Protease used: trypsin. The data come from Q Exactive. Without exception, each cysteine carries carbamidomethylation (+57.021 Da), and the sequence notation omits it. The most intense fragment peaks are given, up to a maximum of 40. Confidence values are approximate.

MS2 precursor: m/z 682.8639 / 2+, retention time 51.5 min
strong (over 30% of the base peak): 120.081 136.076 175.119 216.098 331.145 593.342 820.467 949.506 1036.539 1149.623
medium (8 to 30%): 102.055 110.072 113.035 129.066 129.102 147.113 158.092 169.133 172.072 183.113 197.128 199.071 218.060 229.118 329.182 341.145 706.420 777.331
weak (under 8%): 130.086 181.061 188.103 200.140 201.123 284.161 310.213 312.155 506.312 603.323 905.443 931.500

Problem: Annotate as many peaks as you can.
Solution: 175.119 (y1), 506.312 (y4), 593.342 (y5), 706.420 (y6), 820.467 (y7), 949.506 (y8), 1036.539 (y9), 1149.623 (y10), 216.098 (b2), 329.182 (b3), 158.092 (y1-NH3), 931.500 (y8-H2O), 199.071 (b2-NH3), 312.155 (b3-NH3), 188.103 (a2), 183.113 (internal-LS-H2O), 201.123 (internal-LS), 102.055 (immonium E), 120.081 (immonium F)

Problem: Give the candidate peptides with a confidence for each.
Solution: TNLSENLSLAFR
P(correct): 99%
Other contenders: none

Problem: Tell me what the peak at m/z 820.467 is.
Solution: Assignment for m/z 820.467: y7, i.e. the last 7 residues (NLSLAFR), charge 1+.

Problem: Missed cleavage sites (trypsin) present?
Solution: None were missed.